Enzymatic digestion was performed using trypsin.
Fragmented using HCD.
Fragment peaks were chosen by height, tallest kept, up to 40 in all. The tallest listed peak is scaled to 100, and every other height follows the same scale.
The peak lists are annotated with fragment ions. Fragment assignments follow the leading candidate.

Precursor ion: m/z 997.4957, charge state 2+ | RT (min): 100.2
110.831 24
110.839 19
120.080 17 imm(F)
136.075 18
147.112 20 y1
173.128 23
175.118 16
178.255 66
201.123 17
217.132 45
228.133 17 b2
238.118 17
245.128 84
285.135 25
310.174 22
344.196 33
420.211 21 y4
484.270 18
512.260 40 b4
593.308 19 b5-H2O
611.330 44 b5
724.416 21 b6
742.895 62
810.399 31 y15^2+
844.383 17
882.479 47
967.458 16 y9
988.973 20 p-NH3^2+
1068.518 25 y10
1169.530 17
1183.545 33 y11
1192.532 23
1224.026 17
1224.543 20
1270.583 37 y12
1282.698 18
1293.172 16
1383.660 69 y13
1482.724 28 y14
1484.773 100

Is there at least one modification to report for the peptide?
No modification to report.

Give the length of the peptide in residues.
Peptide length = 18 residues.

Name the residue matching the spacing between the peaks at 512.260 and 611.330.
For a gap of 99.070, the match is valine (V), with residue mass 99.068.

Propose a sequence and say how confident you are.
#1 VQFHVLSDTGFETLTGDK (0.99)